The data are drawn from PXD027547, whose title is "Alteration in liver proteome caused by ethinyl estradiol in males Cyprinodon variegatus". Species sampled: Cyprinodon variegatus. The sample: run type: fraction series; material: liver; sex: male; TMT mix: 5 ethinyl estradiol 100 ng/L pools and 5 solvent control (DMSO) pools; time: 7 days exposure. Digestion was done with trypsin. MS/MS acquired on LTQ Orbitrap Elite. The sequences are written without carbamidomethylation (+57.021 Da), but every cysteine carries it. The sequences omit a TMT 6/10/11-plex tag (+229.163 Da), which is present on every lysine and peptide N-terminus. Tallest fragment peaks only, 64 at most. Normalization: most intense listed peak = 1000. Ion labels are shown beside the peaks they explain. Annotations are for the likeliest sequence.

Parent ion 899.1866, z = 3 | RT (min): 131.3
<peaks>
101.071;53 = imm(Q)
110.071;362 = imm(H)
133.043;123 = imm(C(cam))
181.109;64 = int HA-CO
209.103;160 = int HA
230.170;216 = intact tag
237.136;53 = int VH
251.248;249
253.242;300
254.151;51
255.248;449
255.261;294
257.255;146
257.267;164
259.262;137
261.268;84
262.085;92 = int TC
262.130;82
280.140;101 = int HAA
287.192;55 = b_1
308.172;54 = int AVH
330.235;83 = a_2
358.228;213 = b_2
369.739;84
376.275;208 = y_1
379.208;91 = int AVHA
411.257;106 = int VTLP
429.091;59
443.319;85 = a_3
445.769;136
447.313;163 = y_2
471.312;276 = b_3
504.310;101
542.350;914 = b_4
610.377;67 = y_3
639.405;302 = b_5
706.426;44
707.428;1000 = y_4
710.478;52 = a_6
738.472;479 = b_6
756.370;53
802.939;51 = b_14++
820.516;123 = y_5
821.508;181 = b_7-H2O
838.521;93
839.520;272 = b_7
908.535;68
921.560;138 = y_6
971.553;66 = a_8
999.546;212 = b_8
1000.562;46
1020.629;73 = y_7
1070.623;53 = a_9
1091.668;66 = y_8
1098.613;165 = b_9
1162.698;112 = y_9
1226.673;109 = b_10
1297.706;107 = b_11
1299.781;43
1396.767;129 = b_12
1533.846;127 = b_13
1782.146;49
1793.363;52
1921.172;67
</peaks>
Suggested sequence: GAIAPVTCVQAVHAAVTLPYAK - 99%
Calculated mass: 2694.5297 Da; Precursor mass error: +3.1 ppm; Bonds covered: 21 of 21; Stretches of unproven order: none